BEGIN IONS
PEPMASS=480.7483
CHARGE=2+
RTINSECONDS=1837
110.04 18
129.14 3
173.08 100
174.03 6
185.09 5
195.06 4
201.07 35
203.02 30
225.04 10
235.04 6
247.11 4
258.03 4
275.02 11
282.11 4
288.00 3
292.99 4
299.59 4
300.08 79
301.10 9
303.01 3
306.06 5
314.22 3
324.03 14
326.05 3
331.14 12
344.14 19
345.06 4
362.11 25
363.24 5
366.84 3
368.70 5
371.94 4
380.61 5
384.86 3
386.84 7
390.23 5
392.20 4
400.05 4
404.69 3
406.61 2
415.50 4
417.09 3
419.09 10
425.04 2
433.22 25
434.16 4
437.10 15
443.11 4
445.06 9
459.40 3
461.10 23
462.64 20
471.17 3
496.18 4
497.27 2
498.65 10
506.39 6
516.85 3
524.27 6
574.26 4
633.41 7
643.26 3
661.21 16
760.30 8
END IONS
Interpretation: SLVSHHPPS (secure)
Calculated mass: 959.4825 Da
Explained intensity: 51%
Cleavages seen: 4 of 8
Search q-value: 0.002
Peptide ends: one end was not made by the enzyme
Residues whose order the peaks leave open: S1-L2, V3-S4, H6-P7, P8-S9
Fragment matches: 203.02 is y2, 437.10 is y4, 574.26 is y5, 760.30 is y7, 201.07 is b2, 524.27 is b5, 185.09 is y2-H2O, 419.09 is y4-H2O, 173.08 is a2, 496.18 is a5, 300.08 is y3 or b3, 331.14 is y6++ or b6++, 661.21 is y6 or b6, 110.04 is immonium H

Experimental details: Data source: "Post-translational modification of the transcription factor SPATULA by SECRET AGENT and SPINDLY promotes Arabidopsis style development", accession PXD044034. The sample under study is from Arabidopsis thaliana. The study asks how the O-glycosyltransferases SECRET AGENT (O-GlcNAc) and SPINDLY (O-fucose) modify the transcription factor SPATULA during Arabidopsis style development. SPT–sYFP was immunoprecipitated from young inflorescences of a complementation line and of sec-5 and spy-3 mutant backgrounds, gel-separated, and the SPT band analysed for glycosylated N-terminal peptides; in vitro glycosylation assays were also analysed. The sample: material: inflorescence. Digested with trypsin. Which instrument and fragmentation? Orbitrap Fusion and HCD. Expect fragment mass errors of up to 0.5 m/z.